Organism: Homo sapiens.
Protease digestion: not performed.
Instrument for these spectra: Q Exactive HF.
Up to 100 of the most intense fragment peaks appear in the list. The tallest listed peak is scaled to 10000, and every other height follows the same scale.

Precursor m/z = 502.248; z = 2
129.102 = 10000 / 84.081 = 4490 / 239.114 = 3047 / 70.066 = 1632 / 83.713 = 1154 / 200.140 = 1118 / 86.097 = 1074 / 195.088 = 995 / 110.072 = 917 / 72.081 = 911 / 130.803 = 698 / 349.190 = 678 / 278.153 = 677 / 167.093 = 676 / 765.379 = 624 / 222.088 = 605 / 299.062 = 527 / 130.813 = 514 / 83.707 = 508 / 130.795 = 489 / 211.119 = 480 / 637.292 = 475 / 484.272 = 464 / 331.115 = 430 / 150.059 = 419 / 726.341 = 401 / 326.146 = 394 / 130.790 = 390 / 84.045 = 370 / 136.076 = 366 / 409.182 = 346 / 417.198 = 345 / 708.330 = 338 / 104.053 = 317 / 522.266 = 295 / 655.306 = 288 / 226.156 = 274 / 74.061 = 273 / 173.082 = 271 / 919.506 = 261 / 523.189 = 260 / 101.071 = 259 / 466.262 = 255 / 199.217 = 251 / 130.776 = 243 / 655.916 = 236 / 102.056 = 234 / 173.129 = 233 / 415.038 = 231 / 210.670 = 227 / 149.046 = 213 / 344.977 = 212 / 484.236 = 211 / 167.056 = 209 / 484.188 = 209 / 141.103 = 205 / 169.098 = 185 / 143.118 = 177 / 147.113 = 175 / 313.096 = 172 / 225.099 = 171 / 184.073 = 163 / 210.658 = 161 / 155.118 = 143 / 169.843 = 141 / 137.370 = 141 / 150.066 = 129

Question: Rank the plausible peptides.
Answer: THSTIDAKM 99%

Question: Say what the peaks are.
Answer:
y1	150.059
y2	278.153
y3	349.190
y7	765.379
b2	239.114
b3	326.146
b6	655.306
b7	726.341
b4-H2O	409.182
b5-H2O	522.266
b6-H2O	637.292
b7-H2O	708.330
a1	74.061
a2	211.119
internal-STID	417.198
imm(K-NH3)	84.081
imm(L/I)	86.097
imm(M)	104.053
imm(H)	110.072

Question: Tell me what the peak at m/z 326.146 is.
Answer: The identity of the m/z 326.146 peak is b3: the first 3 residues (THS), charge 1+.

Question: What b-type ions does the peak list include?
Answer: b2, b3, b6 and b7.

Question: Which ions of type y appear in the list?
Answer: y1, y2, y3 and y7.